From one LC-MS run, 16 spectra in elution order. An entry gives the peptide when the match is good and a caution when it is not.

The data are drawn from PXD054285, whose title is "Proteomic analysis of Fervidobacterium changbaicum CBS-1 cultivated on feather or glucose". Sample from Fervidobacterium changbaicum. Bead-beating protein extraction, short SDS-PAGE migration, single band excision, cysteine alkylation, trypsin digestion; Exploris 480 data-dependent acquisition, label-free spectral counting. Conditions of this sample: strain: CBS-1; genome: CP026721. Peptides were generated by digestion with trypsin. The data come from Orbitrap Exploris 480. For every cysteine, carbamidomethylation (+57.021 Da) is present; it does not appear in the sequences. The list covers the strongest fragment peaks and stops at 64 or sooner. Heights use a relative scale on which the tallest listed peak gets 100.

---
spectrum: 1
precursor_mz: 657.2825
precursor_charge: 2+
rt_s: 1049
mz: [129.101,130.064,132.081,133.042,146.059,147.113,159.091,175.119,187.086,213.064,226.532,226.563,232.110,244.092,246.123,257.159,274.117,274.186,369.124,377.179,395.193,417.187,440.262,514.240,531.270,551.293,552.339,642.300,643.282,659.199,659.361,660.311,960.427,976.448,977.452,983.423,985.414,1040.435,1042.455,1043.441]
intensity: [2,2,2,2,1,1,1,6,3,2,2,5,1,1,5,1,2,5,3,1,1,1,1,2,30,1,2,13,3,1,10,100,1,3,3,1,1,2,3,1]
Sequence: SWGGSGYSHTM[Oxidation]K 0.65; alternatively something unlisted 0.35
Annotated peaks: 147.113 (y(1)); 395.193 (y(3)); 983.423 (y(9)); 1040.435 (y(10)); 274.117 (b(2)); 129.101 (y(1)-H2O); 377.179 (y(3)-H2O); 514.240 (y(4)-H2O); 246.123 (a(2)); 159.091 (Imm-W)

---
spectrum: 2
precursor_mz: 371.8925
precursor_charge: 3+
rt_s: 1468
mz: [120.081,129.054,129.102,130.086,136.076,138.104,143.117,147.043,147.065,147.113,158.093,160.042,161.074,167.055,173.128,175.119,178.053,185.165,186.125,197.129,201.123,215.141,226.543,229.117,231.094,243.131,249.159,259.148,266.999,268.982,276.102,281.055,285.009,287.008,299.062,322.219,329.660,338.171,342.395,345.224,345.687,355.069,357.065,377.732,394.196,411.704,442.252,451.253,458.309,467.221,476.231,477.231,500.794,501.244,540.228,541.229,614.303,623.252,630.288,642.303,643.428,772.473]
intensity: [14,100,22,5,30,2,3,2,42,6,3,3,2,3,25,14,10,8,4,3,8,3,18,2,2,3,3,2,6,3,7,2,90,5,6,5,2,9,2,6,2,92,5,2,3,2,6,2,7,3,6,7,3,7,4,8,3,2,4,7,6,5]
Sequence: IVEEGKIAVR 0.90
Chemical formula: C49H88N14O15 | Protein's organism: Fervidobacterium changbaicum | Residues whose order the peaks leave open: G5-K6, A8-V9
Annotated peaks: 175.119 (y(1)); 345.224 (y(3)); 458.309 (y(4)); 643.428 (y(6)); 322.219 (y(6)^2); 772.473 (y(7)); 451.253 (y(8)^2); 500.794 (y(9)^2); 158.093 (y(1)-NH3); 377.732 (y(7)-H2O^2); 442.252 (y(8)-H2O^2); 185.165 (a(2))

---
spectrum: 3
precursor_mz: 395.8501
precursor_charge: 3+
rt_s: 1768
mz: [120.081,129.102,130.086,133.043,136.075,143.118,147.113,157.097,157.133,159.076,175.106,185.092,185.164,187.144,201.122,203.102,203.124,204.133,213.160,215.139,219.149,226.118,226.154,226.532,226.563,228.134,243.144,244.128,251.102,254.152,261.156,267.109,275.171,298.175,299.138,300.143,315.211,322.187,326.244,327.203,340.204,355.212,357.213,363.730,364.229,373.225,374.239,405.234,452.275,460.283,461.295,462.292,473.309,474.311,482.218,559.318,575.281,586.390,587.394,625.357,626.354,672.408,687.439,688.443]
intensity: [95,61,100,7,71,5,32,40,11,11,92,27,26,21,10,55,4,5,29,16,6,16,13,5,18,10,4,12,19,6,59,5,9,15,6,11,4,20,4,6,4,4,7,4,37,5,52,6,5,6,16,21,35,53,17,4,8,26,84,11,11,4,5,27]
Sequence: KPFSDECFR 0.55; alternatively something unlisted 0.45
Annotated peaks: 322.187 (y(2)); 482.218 (y(3)); 226.154 (b(2)); 373.225 (b(3)); 575.281 (b(5)); 355.212 (b(3)-H2O); 120.081 (Imm-F); 133.043 (Imm-C(cam))

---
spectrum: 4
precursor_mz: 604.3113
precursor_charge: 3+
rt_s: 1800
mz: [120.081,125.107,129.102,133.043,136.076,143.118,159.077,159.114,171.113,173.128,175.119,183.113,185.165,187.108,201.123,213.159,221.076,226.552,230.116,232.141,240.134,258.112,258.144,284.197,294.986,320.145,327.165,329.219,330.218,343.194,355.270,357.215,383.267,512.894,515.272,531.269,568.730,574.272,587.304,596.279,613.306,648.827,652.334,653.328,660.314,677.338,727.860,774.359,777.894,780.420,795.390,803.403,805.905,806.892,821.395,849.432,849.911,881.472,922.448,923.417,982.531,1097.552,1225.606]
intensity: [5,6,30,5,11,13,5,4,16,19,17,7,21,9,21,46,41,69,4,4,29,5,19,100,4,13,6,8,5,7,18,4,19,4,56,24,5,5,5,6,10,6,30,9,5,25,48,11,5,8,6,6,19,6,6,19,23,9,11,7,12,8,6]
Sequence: LSGVTGAQDTTKHPWGR 0.99
Chemical formula: C78H123N25O25 | Protein's organism: Fervidobacterium changbaicum | Residues whose order the peaks leave open: P14-W15
Annotated peaks: 175.119 (y(1)); 232.141 (y(2)); 652.334 (y(5)); 780.420 (y(6)); 881.472 (y(7)); 982.531 (y(8)); 1097.552 (y(9)); 1225.606 (y(10)); 613.306 (y(10)^2); 677.338 (y(12)^2); 727.860 (y(13)^2); 805.905 (y(15)^2); 849.432 (y(16)^2); 201.123 (b(2)); 258.144 (b(3)); 357.215 (b(4)); 515.272 (b(6)); 648.827 (b(13)^2); 183.113 (b(2)-H2O); 240.134 (b(3)-H2O); 173.128 (a(2)); 329.219 (a(4))

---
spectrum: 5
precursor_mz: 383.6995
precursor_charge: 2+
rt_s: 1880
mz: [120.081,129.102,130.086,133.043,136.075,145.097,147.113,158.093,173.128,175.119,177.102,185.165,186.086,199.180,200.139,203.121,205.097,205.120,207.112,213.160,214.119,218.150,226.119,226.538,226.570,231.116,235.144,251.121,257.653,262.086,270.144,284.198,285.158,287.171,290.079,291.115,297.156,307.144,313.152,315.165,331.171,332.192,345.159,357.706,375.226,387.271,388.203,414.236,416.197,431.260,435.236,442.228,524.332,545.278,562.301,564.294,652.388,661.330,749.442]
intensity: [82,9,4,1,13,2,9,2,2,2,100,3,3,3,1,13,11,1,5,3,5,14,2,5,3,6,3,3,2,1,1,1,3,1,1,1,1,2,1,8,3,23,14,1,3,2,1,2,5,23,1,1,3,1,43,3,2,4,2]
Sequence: GFMVNAK 0.99
Chemical formula: C34H55N9O9S | Protein's organism: Fervidobacterium changbaicum | Residues whose order the peaks leave open: G1-F2
Annotated peaks: 147.113 (y(1)); 218.150 (y(2)); 332.192 (y(3)); 431.260 (y(4)); 562.301 (y(5)); 205.097 (b(2)); 129.102 (y(1)-H2O); 130.086 (y(1)-NH3); 200.139 (y(2)-H2O); 315.165 (y(3)-NH3); 414.236 (y(4)-NH3); 545.278 (y(5)-NH3); 177.102 (a(2)); 158.093 (internal NA-CO); 186.086 (internal NA); 203.121 (internal MV-CO); 214.119 (internal VN); 231.116 (internal MV); 285.158 (internal VNA); 345.159 (internal MVN); 416.197 (internal MVNA); 120.081 (Imm-F)

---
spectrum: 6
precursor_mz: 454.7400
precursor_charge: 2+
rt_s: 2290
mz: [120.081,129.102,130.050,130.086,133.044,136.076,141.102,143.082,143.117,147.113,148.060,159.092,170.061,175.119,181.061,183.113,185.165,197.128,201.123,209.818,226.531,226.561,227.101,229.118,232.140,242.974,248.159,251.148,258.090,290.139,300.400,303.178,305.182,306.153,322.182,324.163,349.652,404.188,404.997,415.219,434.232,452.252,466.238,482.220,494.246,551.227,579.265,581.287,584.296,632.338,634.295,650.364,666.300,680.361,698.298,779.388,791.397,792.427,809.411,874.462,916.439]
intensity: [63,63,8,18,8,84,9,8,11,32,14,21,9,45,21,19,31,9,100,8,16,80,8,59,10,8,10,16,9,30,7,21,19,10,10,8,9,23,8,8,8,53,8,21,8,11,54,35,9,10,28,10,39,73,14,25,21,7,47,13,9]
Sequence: VEVEFGTK 0.99
Chemical formula: C41H65N9O14 | Protein's organism: Fervidobacterium changbaicum | Residues whose order the peaks leave open: none
Annotated peaks: 147.113 (y(1)); 248.159 (y(2)); 305.182 (y(3)); 452.252 (y(4)); 581.287 (y(5)); 680.361 (y(6)); 809.411 (y(7)); 229.118 (b(2)); 129.102 (y(1)-H2O); 130.086 (y(1)-NH3); 434.232 (y(4)-H2O); 791.397 (y(7)-H2O); 201.123 (a(2)); 120.081 (Imm-F)

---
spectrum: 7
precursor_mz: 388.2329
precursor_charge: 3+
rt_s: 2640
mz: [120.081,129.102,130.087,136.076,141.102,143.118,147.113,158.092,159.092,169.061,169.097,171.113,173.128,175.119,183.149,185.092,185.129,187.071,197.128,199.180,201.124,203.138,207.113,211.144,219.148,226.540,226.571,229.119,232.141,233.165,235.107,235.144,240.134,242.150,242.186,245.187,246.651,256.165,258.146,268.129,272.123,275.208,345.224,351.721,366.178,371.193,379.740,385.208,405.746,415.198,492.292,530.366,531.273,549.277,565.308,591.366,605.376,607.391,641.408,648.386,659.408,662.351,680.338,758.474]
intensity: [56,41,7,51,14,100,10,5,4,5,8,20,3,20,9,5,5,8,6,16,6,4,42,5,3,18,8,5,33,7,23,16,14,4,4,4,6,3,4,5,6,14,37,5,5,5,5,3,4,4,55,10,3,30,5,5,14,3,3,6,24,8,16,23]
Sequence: GIAYVEAAIKK 0.99
Chemical formula: C54H91N13O15 | Protein's organism: Fervidobacterium changbaicum | Residues whose order the peaks leave open: G1-I2, A7-I9
Annotated peaks: 147.113 (y(1)); 275.208 (y(2)); 530.366 (y(5)); 659.408 (y(6)); 758.474 (y(7)); 379.740 (y(7)^2); 171.113 (b(2)); 242.150 (b(3)); 129.102 (y(1)-H2O); 130.087 (y(1)-NH3); 143.118 (a(2)); 256.165 (internal AAI); 272.123 (internal EAA); 371.193 (internal VEAA); 385.208 (internal EAAI); 136.076 (Imm-Y)

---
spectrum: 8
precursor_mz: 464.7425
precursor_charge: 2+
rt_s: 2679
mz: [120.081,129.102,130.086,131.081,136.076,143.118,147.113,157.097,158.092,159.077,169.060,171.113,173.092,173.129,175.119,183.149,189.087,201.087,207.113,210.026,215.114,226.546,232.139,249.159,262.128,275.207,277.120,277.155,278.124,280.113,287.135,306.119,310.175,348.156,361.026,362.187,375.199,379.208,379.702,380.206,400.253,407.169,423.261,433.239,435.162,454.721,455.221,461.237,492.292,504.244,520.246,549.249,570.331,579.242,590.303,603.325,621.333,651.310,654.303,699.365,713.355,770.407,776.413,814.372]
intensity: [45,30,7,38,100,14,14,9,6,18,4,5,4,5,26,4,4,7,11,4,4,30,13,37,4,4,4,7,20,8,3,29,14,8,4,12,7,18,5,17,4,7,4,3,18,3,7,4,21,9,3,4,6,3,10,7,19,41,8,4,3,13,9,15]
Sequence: SAAEFIYK 0.90
Chemical formula: C44H65N9O13 | Protein's organism: Fervidobacterium changbaicum | Residues whose order the peaks leave open: S1-A2
Annotated peaks: 147.113 (y(1)); 310.175 (y(2)); 423.261 (y(3)); 570.331 (y(4)); 699.365 (y(5)); 770.407 (y(6)); 159.077 (b(2)); 129.102 (y(1)-H2O); 130.086 (y(1)-NH3); 277.155 (y(4)-NH3^2); 131.081 (a(2)); 348.156 (internal AEF); 461.237 (internal AEFI); 120.081 (Imm-F); 136.076 (Imm-Y)

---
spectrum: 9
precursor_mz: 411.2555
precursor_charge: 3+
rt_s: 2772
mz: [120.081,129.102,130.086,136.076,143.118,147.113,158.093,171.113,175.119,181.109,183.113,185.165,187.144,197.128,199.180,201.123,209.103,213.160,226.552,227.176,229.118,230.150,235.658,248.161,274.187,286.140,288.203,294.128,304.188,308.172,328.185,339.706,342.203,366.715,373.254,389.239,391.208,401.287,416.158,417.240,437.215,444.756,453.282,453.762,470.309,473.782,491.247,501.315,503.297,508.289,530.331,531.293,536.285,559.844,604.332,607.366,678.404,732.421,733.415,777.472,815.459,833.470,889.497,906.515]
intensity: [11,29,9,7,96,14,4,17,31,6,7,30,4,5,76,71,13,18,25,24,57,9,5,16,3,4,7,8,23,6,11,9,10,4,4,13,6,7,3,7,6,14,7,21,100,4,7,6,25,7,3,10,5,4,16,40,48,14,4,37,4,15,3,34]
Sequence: ILVEVAHPVVR 0.99
Chemical formula: C57H98N16O14 | Protein's organism: Fervidobacterium changbaicum | Residues whose order the peaks leave open: none
Annotated peaks: 175.119 (y(1)); 274.187 (y(2)); 373.254 (y(3)); 470.309 (y(4)); 235.658 (y(4)^2); 607.366 (y(5)); 304.188 (y(5)^2); 678.404 (y(6)); 339.706 (y(6)^2); 777.472 (y(7)); 389.239 (y(7)^2); 906.515 (y(8)); 453.762 (y(8)^2); 503.297 (y(9)^2); 227.176 (b(2)); 158.093 (y(1)-NH3); 453.282 (y(4)-NH3); 889.497 (y(8)-NH3); 444.756 (y(8)-H2O^2); 199.180 (a(2)); 143.118 (internal VA-CO); 171.113 (internal VA); 181.109 (internal AH-CO); 185.165 (internal LV-CO); 197.128 (internal PV); 201.123 (internal VE-CO); 209.103 (internal AH); 213.160 (internal LV); 229.118 (internal VE); 308.172 (internal VAH); 328.185 (internal VEV); 342.203 (internal LVE); 437.215 (internal EVAH)

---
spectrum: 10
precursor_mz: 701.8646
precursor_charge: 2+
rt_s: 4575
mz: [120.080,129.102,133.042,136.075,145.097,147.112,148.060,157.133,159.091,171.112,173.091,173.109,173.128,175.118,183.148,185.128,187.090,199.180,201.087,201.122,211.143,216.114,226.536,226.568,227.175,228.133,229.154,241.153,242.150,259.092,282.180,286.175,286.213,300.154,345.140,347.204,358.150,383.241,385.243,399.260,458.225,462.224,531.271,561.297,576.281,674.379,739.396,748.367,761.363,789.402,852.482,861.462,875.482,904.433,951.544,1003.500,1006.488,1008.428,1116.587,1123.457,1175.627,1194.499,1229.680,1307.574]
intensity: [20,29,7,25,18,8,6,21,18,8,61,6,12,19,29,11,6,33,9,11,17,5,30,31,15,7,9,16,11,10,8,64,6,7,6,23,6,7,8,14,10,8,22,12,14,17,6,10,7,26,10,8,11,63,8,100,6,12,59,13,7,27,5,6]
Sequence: ALGWNITKIEEE 0.70; alternatively something unlisted 0.30
Annotated peaks: 148.060 (y(1)); 748.367 (y(6)); 861.462 (y(7)); 185.128 (b(2)); 242.150 (b(3)); 259.092 (y(2)-H2O); 157.133 (a(2)); 159.091 (Imm-W)

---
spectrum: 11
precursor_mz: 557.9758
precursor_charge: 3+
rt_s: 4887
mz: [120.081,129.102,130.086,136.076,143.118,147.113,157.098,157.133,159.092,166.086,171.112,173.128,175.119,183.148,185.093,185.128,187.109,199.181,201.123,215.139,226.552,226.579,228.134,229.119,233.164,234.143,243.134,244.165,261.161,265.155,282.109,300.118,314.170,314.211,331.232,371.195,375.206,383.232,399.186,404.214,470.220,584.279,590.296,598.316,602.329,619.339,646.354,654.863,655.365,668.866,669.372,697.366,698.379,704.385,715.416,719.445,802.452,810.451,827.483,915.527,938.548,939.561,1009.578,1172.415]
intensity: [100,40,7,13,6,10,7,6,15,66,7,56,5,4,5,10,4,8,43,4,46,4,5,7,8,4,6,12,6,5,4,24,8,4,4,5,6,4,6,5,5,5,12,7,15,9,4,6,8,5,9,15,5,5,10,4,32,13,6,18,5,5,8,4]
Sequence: FLEHGLLKPSDVAVF 0.99
Chemical formula: C80H122N18O21 | Protein's organism: Fervidobacterium changbaicum | Residues whose order the peaks leave open: F1-L2, E3-G5, P9-D11
Annotated peaks: 166.086 (y(1)); 265.155 (y(2)); 261.161 (b(2)); 584.279 (b(5)); 697.366 (b(6)); 810.451 (b(7)); 938.548 (b(8)); 619.339 (b(11)^2); 668.866 (b(12)^2); 704.385 (b(13)^2); 233.164 (a(2)); 669.372 (a(6)); 282.109 (internal PSD-H2O); 300.118 (internal PSD); 399.186 (internal PSDV); 120.081 (Imm-F)

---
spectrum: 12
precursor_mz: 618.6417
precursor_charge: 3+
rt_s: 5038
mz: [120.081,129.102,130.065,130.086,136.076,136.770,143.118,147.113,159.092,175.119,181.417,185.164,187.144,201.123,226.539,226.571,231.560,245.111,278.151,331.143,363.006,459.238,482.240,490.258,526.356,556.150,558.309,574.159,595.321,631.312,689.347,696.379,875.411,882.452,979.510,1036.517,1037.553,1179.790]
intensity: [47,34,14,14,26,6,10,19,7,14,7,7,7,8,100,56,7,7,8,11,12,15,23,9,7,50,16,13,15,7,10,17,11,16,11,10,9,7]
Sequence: KCAVVMEGPWTIGFMK 0.99
Chemical formula: C84H132N20O21S3 | Protein's organism: Fervidobacterium changbaicum | Residues whose order the peaks leave open: K1-V4, G13-F14
Annotated peaks: 147.113 (y(1)); 278.151 (y(2)); 482.240 (y(4)); 595.321 (y(5)); 696.379 (y(6)); 882.452 (y(7)); 979.510 (y(8)); 490.258 (y(8)^2); 1036.517 (y(9)); 459.238 (b(4)); 558.309 (b(5)); 689.347 (b(6)); 875.411 (b(8)); 129.102 (y(1)-H2O); 130.086 (y(1)-NH3); 331.143 (internal CAV); 120.081 (Imm-F); 159.092 (Imm-W)

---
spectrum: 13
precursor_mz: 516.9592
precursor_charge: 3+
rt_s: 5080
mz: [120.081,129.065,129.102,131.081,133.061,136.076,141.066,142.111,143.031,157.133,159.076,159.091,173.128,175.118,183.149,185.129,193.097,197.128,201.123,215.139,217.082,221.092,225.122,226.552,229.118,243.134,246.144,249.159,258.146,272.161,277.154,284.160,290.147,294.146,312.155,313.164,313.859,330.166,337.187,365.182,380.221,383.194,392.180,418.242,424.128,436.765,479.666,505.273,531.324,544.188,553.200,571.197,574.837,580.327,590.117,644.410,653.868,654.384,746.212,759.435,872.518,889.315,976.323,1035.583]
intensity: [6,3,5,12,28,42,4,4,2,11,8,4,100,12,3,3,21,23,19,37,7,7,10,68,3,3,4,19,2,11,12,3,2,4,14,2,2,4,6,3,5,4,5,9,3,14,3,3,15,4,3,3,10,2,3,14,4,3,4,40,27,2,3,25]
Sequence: ELSAIYLDILKDR 0.99
Chemical formula: C70H117N17O22 | Protein's organism: Fervidobacterium changbaicum | Residues whose order the peaks leave open: E1-L2
Annotated peaks: 175.118 (y(1)); 290.147 (y(2)); 418.242 (y(3)); 531.324 (y(4)); 644.410 (y(5)); 759.435 (y(6)); 380.221 (y(6)^2); 872.518 (y(7)); 436.765 (y(7)^2); 1035.583 (y(8)); 574.837 (y(9)^2); 653.868 (y(11)^2); 243.134 (b(2)); 330.166 (b(3)); 225.122 (b(2)-H2O); 312.155 (b(3)-H2O); 383.194 (b(4)-H2O); 215.139 (a(2)); 272.161 (internal LSA); 392.180 (internal YLD); 136.076 (Imm-Y)

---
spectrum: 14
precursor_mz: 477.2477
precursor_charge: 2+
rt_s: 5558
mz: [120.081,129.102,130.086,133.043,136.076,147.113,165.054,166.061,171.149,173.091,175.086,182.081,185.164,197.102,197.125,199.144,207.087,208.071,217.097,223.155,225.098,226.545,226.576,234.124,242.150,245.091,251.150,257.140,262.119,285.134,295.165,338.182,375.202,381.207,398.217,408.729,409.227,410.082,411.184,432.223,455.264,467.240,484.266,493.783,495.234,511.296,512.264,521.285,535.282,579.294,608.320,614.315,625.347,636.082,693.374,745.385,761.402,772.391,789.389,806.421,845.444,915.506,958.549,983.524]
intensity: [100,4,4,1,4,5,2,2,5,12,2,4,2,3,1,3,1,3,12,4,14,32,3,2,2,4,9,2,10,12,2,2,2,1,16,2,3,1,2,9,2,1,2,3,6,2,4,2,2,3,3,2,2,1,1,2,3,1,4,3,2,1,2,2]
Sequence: FNLFHLY 0.85; alternatively something unlisted 0.15
Chemical formula: C49H64N10O10 | Protein's organism: Fervidobacterium changbaicum | Residues whose order the peaks leave open: none
Annotated peaks: 182.081 (y(1)); 295.165 (y(2)); 432.223 (y(3)); 579.294 (y(4)); 806.421 (y(6)); 262.119 (b(2)); 375.202 (b(3)); 789.389 (y(6)-NH3); 245.091 (b(2)-NH3); 234.124 (a(2)); 223.155 (internal HL-CO); 251.150 (internal HL); 257.140 (internal FH-CO); 285.134 (internal FH); 398.217 (internal LFH); 512.264 (internal NLFH); 120.081 (Imm-F); 136.076 (Imm-Y)

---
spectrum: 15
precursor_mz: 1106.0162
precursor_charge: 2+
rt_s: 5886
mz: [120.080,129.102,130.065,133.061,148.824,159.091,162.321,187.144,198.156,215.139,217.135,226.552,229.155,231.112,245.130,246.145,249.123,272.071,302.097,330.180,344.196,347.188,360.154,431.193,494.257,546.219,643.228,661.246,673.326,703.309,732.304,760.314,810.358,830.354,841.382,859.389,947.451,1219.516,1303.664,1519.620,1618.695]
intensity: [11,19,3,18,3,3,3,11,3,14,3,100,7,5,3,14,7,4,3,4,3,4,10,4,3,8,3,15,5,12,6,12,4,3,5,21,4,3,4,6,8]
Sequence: GVKWSDGEPFDADDVVFTLN 0.90
Chemical formula: C100H143N23O34 | Protein's organism: Fervidobacterium changbaicum | Residues whose order the peaks leave open: G1-D6, G7-E8, P9-D14
Annotated peaks: 133.061 (y(1)); 246.145 (y(2)); 347.188 (y(3)); 494.257 (y(4)); 673.326 (b(6)); 859.389 (b(8)); 1519.620 (b(14)); 760.314 (b(14)^2); 1618.695 (b(15)); 841.382 (b(8)-H2O); 129.102 (a(2)); 302.097 (internal DGE); 360.154 (internal PFD); 431.193 (internal GEPF); 546.219 (internal PFDAD); 661.246 (internal PFDADD); 120.080 (Imm-F); 159.091 (Imm-W)

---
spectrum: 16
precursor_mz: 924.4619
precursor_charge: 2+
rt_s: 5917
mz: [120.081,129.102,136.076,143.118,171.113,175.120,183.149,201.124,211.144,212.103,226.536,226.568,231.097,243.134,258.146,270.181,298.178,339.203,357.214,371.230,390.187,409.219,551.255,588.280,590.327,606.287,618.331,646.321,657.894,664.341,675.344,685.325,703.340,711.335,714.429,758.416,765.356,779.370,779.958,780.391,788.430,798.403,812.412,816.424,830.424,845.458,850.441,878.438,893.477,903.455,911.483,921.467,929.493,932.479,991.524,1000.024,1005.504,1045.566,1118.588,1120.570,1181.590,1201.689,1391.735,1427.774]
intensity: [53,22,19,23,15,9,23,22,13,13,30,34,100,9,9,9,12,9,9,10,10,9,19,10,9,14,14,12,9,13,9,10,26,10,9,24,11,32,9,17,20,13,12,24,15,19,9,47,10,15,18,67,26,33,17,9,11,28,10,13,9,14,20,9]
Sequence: DIYGWKLEILNSANPD 0.50; alternatively something unlisted 0.50
Annotated peaks: 231.097 (y(2)); 1005.504 (b(8)); 1118.588 (b(9)); 201.124 (a(2)); 136.076 (Imm-Y)